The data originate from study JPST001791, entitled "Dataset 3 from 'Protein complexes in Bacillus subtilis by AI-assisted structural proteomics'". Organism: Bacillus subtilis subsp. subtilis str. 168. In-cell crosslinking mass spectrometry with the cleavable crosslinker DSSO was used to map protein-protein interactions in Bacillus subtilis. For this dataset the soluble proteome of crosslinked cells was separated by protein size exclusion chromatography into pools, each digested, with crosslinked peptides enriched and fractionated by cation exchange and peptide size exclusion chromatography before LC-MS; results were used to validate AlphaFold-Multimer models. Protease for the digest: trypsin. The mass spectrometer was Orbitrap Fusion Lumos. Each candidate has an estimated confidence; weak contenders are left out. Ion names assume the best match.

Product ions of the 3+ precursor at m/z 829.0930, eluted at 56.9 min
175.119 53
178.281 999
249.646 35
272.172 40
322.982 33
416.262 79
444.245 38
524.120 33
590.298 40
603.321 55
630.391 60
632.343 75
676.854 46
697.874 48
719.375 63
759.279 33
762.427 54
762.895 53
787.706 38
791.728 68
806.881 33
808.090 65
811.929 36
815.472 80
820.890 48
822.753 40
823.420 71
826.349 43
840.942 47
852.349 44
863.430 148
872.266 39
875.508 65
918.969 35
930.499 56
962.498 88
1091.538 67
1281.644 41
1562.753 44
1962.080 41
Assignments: 632.34 (y5), 719.38 (y6), 863.43 (y8), 962.50 (y9), 1091.54 (y10), 762.43 (b9), 875.51 (b10), 697.87 (b14^2), 811.93 (b16^2), 823.42 (prec-NH3^3)
Shortlist:
1. AAGLHAAAVIYENIEVGSSPQM(+15.99)LK, 90%
PTMs: oxidation on M22 | Formula: C109H177N29O35S | Intensity explained: 23% | Cleavages seen: 7 of 23 | Order taken from the database: A1-V9, Y11-I14, G17-S18, P20-K24